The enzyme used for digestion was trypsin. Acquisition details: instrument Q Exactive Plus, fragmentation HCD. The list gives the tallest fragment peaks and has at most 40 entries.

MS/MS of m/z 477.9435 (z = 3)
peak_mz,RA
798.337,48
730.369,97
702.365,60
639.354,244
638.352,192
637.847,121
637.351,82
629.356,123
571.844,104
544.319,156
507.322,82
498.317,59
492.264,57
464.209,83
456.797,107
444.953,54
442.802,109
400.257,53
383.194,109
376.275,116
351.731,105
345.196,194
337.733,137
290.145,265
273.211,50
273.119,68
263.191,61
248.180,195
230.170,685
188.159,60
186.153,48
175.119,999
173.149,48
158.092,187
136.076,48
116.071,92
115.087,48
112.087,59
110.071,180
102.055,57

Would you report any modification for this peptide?
Yes. Modification list: a TMT 6/10/11-plex tag on the N-terminus and a TMT 6/10/11-plex tag on K2.

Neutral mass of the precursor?
Subtract 1.00728 from the m/z and multiply the result by 3: 1430.809 Da.

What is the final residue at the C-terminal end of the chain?
Arginine, i.e. R.

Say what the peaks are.
175.119: y1
290.145: y2
730.369: y6
544.319: y7^2
345.196: b1
351.731: b2^2
400.257: b3^2
456.797: b4^2
507.322: b5^2
571.844: b6^2
629.356: b7^2
158.092: y1-NH3
273.119: y2-NH3
498.317: b5-H2O^2
102.055: imm. E
112.087: imm. R-NH3
230.170: whole tag

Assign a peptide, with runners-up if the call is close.
(tmt)-DK(tmt)PITEDR [0.99]

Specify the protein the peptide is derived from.
Proliferation marker protein Ki-67 (Mki67, E9PVX6), residues 986 to 993.

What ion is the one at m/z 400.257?
mz=400.257; ion=b3^2; description=the first 3 residues (DKP), charge 2+

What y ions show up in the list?
y1, y2, y6 and y7.